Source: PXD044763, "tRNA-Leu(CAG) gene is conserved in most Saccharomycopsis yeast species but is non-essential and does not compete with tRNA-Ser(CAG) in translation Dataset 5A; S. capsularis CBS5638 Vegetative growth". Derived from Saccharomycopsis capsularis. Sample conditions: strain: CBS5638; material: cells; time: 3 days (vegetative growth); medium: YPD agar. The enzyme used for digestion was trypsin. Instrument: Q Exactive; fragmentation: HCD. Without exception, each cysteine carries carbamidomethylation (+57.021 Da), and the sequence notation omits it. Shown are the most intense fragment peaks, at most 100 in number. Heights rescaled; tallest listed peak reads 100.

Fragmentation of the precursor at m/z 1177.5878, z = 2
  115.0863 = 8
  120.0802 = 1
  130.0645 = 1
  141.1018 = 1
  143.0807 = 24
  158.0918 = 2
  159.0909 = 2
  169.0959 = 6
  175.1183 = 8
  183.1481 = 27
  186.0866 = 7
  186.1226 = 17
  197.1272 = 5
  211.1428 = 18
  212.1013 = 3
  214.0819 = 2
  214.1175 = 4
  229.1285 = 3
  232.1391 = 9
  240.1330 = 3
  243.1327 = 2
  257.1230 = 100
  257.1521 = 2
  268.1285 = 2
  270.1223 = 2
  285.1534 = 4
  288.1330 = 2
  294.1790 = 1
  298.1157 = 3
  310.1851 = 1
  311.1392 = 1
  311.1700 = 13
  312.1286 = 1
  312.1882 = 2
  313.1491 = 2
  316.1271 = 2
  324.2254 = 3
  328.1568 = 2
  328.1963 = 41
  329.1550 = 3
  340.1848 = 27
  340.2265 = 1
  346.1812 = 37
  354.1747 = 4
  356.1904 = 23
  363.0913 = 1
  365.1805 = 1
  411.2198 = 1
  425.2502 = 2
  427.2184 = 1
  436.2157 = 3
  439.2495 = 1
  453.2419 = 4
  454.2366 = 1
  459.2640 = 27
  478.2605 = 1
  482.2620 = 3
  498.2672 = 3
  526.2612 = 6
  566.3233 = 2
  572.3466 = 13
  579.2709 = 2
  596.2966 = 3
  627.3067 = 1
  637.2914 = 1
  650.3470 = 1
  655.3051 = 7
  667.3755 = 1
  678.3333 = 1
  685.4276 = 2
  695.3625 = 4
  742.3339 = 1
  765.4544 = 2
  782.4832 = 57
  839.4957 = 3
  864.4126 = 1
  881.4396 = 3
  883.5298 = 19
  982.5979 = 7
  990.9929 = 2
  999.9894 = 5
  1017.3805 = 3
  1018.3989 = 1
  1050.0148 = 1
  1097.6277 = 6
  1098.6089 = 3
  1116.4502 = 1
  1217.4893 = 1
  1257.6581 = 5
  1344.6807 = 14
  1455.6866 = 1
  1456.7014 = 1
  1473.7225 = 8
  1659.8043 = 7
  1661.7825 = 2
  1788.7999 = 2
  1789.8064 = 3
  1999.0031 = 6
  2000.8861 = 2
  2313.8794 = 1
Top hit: AANVPIEWESCDVTPLLINGR
Conf.: 99%
Precursor mass error: -5.3 ppm; Bonds covered: 19 of 20; Measured neutral mass: 2353.161 Da
Assigned peaks:
y1: 175.1183
y2: 232.1391
y3: 346.1812
y4: 459.2640
y5: 572.3466
y6: 685.4276
y7: 782.4832
y8: 883.5298
y9: 982.5979
y10: 1097.6277
y11: 1257.6581
y12: 1344.6807
y13: 1473.7225
y14: 1659.8043
y17(2+): 999.9894
b2: 143.0807
b3: 257.1230
b4: 356.1904
b5: 453.2419
b6: 566.3233
b7: 695.3625
b8: 881.4396
y1-NH3: 158.0918
y3-NH3: 329.1550
y7-NH3: 765.4544
y13-NH3: 1456.7014
y17-H2O(2+): 990.9929
b5-NH3: 436.2157
b7-NH3: 678.3333
b8-NH3: 864.4126
a2: 115.0863
a3: 229.1285
a4: 328.1963
a5: 425.2502
a7: 667.3755
internal PI-CO: 183.1481
internal AN: 186.0866
internal NV-CO: 186.1226
internal VP: 197.1272
internal PI: 211.1428
internal NV: 214.1175
internal IE: 243.1327
internal ANV: 285.1534
internal EW-CO: 288.1330
internal TPL-H2O: 294.1790
internal EW-H2O: 298.1157
internal NVP: 311.1700
internal TPL: 312.1882
internal EW: 316.1271
internal PLL: 324.2254
internal PIE: 340.1848
internal SCD: 363.0913
internal VPIE: 439.2495
internal PIEW: 526.2612
internal PIEWE: 655.3051
internal PIEWES: 742.3339
immonium W: 159.0909